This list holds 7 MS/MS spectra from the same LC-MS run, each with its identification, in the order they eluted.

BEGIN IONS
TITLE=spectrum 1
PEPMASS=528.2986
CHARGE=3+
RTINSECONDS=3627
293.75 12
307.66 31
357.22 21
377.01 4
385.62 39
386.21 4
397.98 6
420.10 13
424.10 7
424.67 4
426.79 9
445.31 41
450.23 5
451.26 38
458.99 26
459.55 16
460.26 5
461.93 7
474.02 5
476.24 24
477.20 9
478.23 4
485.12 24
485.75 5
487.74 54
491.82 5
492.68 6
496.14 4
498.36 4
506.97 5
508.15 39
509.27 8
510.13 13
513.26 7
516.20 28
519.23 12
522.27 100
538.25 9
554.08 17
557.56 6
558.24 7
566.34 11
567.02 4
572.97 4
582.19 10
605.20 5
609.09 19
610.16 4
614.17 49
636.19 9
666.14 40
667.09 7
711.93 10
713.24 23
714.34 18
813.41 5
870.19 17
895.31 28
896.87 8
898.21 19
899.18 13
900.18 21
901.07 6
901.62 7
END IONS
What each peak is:
y1 +K[+304.2071]: 451.26
y2 +G: 508.15
y3 +T: 609.09
y4 +G: 666.14
y5 +F: 813.41
y6 +G: 870.19
y7(2+) +V: 485.12
y8(2+) +H: 554.08
y9(2+) +G: 582.19
b1 +[+304.2071]-N[+0.9840]: 420.10
b3 +GH: 614.17
b3(2+): 307.66
b4 +V: 713.24
b4(2+): 357.22
b5(2+) +G: 385.62
b6(2+) +F: 459.55
b7(2+) +G: 487.74
b8(2+) +T: 538.25
y6-H2O(2+): 426.79
parent-H2O(3+): 522.27
y2 13C: 509.27
y3 13C: 610.16
y4 13C: 667.09
Call: [+304.2071]-N[+0.9840]GHVGFGTGK[+304.2071]
Confidence in the match: 0.98
Modified residues: a TMTpro tag on the N-terminus, deamidation on N1 and a TMTpro tag on K10 | Theoretical neutral mass: 1581.8760 Da | Matched intensity: 58%

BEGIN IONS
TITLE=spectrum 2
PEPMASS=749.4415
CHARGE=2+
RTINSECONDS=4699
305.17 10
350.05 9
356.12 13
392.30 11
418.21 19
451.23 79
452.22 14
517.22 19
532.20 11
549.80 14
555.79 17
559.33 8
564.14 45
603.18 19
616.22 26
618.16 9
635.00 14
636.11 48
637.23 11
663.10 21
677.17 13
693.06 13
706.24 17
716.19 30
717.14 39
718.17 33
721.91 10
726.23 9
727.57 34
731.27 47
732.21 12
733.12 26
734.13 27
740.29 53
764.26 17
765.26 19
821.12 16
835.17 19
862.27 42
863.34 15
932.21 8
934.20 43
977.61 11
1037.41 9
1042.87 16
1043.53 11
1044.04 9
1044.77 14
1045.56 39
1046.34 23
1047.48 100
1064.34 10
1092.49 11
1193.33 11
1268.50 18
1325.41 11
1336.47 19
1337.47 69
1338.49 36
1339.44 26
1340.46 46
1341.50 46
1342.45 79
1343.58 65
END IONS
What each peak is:
y1 +K[+304.2071]: 451.23
y2 +L: 564.14
y3 +L: 677.17
y5 +GQ: 862.27
y6 +D: 977.61
b3 +[+304.2071]-SED: 636.11
b4 +G: 693.06
b5 +Q: 821.12
b6 +L: 934.20
b7 +L: 1047.48
b3-H2O: 618.16
parent-H2O(2+): 740.29
y1 13C: 452.22
b3 13C: 637.23
y5 13C: 863.34
Call: [+304.2071]-SEDGQLLK[+304.2071]
Confidence in the match: 0.99
Modified residues: a TMTpro tag on the N-terminus and a TMTpro tag on K8 | Theoretical neutral mass: 1496.8696 Da | Matched intensity: 31% | Organism: Bacillus phage

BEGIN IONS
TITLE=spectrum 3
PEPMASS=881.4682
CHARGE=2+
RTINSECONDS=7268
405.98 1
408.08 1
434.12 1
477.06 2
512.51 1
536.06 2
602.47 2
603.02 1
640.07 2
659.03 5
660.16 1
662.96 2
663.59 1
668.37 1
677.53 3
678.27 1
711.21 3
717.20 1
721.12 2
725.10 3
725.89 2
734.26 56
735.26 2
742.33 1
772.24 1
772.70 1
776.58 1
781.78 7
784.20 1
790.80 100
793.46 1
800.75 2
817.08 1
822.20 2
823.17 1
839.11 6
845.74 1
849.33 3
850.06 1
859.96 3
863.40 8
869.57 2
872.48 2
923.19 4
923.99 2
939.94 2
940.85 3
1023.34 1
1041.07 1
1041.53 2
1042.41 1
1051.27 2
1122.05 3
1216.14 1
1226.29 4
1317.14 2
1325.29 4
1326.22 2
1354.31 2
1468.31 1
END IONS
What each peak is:
y6: 721.12
y7 +T: 822.20
y8 +T: 923.19
y10 +GA: 1051.27
b3 +[+304.2071]-TAY: 640.07
b4 +A: 711.21
b6 +GA: 839.11
b10: 1226.29
y7 13C: 823.17
Call: [+304.2071]-TAYAGATTGQQLLY
Confidence in the match: 0.90
Modified residues: a TMTpro tag on the N-terminus | Theoretical neutral mass: 1760.9270 Da | Matched intensity: 9%

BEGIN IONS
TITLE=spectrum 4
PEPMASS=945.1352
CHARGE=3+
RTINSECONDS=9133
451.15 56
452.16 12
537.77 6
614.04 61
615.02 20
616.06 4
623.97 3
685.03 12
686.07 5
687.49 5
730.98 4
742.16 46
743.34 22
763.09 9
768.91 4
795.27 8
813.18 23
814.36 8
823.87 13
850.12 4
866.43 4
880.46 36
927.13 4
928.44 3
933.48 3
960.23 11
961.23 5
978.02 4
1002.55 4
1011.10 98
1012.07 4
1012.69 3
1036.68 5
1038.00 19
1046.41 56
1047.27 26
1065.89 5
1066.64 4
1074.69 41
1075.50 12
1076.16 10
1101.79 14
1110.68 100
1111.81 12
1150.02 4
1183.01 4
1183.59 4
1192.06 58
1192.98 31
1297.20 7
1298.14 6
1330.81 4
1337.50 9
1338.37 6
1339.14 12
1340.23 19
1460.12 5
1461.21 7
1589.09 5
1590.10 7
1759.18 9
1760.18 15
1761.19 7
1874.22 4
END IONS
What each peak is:
y1 +K[+304.2071]: 451.15
y2 +Y: 614.04
y3 +A: 685.03
y4 +G: 742.16
y5 +A: 813.18
y6 +F: 960.23
y7(2+) +N: 537.77
y11(2+): 768.91
b6: 763.09
b7 +S: 850.12
b11: 1297.20
b14(2+) +YEG: 823.87
b15(2+) +I: 880.46
b17(2+) +NF: 1011.10
b18(2+) +A: 1046.41
b19(2+) +G: 1074.69
b20(2+) +A: 1110.68
b21(2+) +Y: 1192.06
b19-H2O(2+): 1065.89
b21-H2O(2+): 1183.01
b13(2+) or y5-H2O: 795.27
b20-H2O(2+) or b20-NH3(2+): 1101.79
y1 13C: 452.16
y2 13C: 615.02
y3 13C: 686.07
y4 13C: 743.34
y5 13C: 814.36
b11 13C: 1298.14
Call: [+304.2071]-TGDGGASQGDFYEGINFAGAYK[+304.2071]
Confidence in the match: 0.99
Modified residues: a TMTpro tag on the N-terminus and a TMTpro tag on K22 | Theoretical neutral mass: 2832.3852 Da | Matched intensity: 72%

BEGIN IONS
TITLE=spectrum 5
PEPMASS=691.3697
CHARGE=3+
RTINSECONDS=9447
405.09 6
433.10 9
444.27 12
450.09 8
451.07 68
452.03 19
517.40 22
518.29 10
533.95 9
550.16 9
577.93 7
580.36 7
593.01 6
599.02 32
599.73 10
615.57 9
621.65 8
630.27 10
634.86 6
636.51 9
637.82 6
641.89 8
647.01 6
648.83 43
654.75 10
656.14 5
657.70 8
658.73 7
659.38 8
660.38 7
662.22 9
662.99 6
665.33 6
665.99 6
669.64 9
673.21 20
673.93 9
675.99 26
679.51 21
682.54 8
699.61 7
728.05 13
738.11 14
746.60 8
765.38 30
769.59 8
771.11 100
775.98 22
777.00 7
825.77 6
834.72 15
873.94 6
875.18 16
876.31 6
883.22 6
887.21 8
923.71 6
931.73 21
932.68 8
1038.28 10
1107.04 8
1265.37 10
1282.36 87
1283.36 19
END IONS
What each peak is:
y3 +TER: 405.09
y4 +E: 533.95
y5 +Q: 662.22
y6 +N: 775.98
y7 +V: 875.18
y8 +Y: 1038.28
y9(2+) +F: 593.01
y10(2+) +E: 657.70
b3 +[+304.2071]-VIL: 630.27
b5 +QE: 887.21
b5(2+): 444.27
b7(2+) +FY: 599.02
b8(2+) +V: 648.83
y13(2+) or b11(2+): 834.72
y6 13C: 777.00
y7 13C: 876.31
Call: [+304.2071]-VILQEFYVNQETER
Confidence in the match: 0.99
Modified residues: a TMTpro tag on the N-terminus | Theoretical neutral mass: 2071.0911 Da | Matched intensity: 23%

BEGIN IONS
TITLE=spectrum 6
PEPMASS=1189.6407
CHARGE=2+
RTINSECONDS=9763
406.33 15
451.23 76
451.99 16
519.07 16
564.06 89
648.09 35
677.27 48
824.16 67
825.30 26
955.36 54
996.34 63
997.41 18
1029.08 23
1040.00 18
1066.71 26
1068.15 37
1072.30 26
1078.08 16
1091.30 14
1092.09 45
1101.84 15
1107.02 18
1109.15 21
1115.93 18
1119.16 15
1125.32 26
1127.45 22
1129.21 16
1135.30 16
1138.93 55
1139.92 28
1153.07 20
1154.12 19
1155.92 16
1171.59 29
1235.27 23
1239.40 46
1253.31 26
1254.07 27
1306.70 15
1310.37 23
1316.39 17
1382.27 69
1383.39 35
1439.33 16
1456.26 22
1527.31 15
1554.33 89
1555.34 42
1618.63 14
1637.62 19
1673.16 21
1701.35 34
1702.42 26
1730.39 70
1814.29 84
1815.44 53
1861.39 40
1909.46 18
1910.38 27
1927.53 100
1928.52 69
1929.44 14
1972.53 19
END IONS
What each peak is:
y1 +K[+304.2071]: 451.23
y2 +I: 564.06
y3 +I: 677.27
y4 +F: 824.16
y6 +GD: 996.34
y7 +E: 1125.32
y8 +N: 1239.40
y9 +A: 1310.37
y15: 1972.53
b2 +[+304.2071]-TL: 519.07
b3 +E: 648.09
b6 +GSM[+31.9898]: 955.36
b7 +I: 1068.15
b9 +AN: 1253.31
b10 +E: 1382.27
b11 +G: 1439.33
b12 +D: 1554.33
b13 +F: 1701.35
b15 +II: 1927.53
b9-H2O: 1235.27
y4 13C: 825.30
y6 13C: 997.41
b10 13C: 1383.39
b12 13C: 1555.34
b13 13C: 1702.42
b15 13C: 1928.52
Call: [+304.2071]-TLEGSM[+31.9898]IANEGDFIIK[+304.2071]
Confidence in the match: 0.85
Other candidates: anything else (confidence 0.15)
Modified residues: a TMTpro tag on the N-terminus, dioxidation on M6 and a TMTpro tag on K16 | Theoretical neutral mass: 2377.2696 Da | Matched intensity: 55% | Organism: Bacillus phage

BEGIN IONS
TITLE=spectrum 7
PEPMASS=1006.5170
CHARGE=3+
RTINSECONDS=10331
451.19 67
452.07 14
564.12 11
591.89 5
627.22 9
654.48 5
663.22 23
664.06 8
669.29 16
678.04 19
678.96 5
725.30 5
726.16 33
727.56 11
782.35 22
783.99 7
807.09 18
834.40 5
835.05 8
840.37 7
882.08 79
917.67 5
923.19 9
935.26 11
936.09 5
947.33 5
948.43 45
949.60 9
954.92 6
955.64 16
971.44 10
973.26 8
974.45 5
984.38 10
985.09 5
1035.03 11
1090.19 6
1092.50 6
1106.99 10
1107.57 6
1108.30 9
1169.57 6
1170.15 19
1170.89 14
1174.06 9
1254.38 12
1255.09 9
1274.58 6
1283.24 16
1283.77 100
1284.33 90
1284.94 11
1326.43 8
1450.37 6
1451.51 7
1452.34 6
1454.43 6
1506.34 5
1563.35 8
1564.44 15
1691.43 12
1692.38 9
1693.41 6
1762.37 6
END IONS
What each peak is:
y1 +K[+304.2071]: 451.19
y2 +I: 564.12
y3 +N: 678.04
y4 +E: 807.09
y5 +Q: 935.26
y7 +GD: 1107.57
y8 +M[+15.9949]: 1254.38
y11(2+) +LQA: 783.99
y12(2+) +I: 840.37
y15(2+) +PYE: 1035.03
b3 +[+304.2071]-TGE: 591.89
b6 +AGD: 835.05
b7 +L: 948.43
b10(2+) +PYE: 669.29
b11 +I: 1450.37
b11(2+): 726.16
b12 +L: 1563.35
b12(2+): 782.35
b13 +Q: 1691.43
b14(2+) +A: 882.08
b15(2+) +M[+15.9949]: 955.64
b16(2+) +G: 984.38
b19(2+) +DQE: 1170.15
b21(2+) +NI: 1283.77
b21-H2O(2+): 1274.58
b4 or y9(2+): 663.22
y1 13C: 452.07
y3 13C: 678.96
y5 13C: 936.09
b7 13C: 949.60
b11 13C: 1451.51
b13 13C: 1692.38
Call: [+304.2071]-TGEAGDLPYEILQAM[+15.9949]GDQENIK[+304.2071] via the M+1 peak
Confidence in the match: 0.99
Modified residues: a TMTpro tag on the N-terminus, oxidation on M15 and a TMTpro tag on K22 | Theoretical neutral mass: 3015.5356 Da | Matched intensity: 65%

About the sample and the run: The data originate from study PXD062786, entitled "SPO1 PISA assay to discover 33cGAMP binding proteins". Taxonomy: Bacillus phage SPO1. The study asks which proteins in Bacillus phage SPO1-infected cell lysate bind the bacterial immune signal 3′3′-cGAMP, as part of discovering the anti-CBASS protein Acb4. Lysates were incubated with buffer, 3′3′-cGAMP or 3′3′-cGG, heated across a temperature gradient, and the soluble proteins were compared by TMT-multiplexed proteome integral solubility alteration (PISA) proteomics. Experimental condition: material: phage-infected cell lysate; extract: soluble protein after heat treatment (PISA); multiplexed conditions: buffer control, 3′3′-cGAMP 200 µM, 3′3′-cGG 200 µM; heat gradient 48–58 °C. The proteins had been digested by trypsin. For these measurements the instrument was Orbitrap Eclipse and fragmentation was done by CID. Fragment tolerance: 0.5 m/z.